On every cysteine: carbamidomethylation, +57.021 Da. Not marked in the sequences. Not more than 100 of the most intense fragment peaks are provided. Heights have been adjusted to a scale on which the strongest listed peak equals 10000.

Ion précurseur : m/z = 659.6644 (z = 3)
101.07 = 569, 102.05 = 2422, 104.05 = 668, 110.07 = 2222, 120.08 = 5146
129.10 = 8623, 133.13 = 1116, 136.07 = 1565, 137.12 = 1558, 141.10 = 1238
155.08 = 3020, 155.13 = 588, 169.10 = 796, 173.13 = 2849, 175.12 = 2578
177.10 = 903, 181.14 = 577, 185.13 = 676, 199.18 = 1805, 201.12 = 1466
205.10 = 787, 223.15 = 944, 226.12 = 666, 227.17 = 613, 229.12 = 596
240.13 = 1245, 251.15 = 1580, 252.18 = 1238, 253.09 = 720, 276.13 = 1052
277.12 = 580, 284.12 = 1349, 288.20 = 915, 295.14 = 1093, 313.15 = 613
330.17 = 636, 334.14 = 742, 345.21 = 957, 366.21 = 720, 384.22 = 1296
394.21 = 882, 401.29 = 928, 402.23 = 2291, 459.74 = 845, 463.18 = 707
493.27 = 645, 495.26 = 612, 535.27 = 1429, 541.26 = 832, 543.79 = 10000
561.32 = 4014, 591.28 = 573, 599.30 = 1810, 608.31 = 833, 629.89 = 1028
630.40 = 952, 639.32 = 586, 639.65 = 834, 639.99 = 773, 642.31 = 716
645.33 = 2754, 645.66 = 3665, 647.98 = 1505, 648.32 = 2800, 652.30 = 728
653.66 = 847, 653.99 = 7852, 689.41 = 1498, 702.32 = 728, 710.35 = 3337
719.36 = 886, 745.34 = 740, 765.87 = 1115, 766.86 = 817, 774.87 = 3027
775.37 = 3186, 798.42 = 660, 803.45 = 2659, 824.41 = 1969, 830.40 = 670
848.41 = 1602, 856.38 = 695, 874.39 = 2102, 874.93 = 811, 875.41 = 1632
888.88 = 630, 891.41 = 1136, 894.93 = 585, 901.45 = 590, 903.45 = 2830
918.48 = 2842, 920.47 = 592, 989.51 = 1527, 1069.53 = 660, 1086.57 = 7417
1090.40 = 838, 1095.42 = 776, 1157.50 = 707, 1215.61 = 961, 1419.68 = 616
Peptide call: (carb)-KGTVEGFEPADNKCLLR
Estimated probability: 0.99
Other contenders: none in contention
Mods: carbamylation on the N-terminus
Chemical formula: C84H137N25O28S
Calculated mass: 1975.9786 Da
Error: -3.6 ppm
Explained intensity: 62%
Species: Homo sapiens
Residues whose order the peaks leave open: G6-F7
Peak assignments:
ion	m/z
imm E	102.05
imm F	120.08
int. PA-CO	141.10
int. PA	169.10
int. TV-CO	173.13
y1	175.12
int. GF-CO	177.10
int. LL-CO	199.18
int. TV	201.12
int. GF	205.10
int. LL	227.17
int. VE	229.12
int. FE	277.12
int. PAD	284.12
y2	288.20
b3-NH3	313.15
b3	330.17
int. EGF	334.14
y5 2+	345.21
y3	401.29
y6 2+	402.23
y7 2+	459.74
int. EGFE	463.18
y8 2+	495.26
y9-NH3 2+	535.27
b5-NH3	541.26
y9 2+	543.79
y4	561.32
y10-H2O 2+	599.30
y10 2+	608.31
prec-H2O 3+	653.66
prec-NH3 3+	653.99
y5	689.41
y12 2+	710.35
b7-NH3	745.34
y13-H2O 2+	765.87
y13 2+	774.87
y13 2+ iso1	775.37
y6	803.45
y14 2+	824.41
b8-NH3	874.39
y15 2+	874.93
b8	891.41
y16-NH3 2+	894.93
y7-NH3	901.45
y16 2+	903.45
y7	918.48
y8	989.51
y9-NH3	1069.53
y9	1086.57
b11-NH3	1157.50
y10	1215.61
y12	1419.68

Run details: Sample source (organism): Homo sapiens. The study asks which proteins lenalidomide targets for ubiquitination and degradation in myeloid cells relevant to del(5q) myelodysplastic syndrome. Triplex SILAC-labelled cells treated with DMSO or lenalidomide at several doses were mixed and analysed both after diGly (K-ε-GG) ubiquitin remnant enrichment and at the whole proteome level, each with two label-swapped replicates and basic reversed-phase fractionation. Sample conditions: extract: whole proteome; method: triplex SILAC (light/medium/heavy), basic reversed-phase fractionation, Q Exactive; silac mix: light lenalidomide 1 uM, medium lenalidomide 10 uM, heavy DMSO; fraction: 22. Digestion protease: trypsin. Note that fragmentation was by HCD.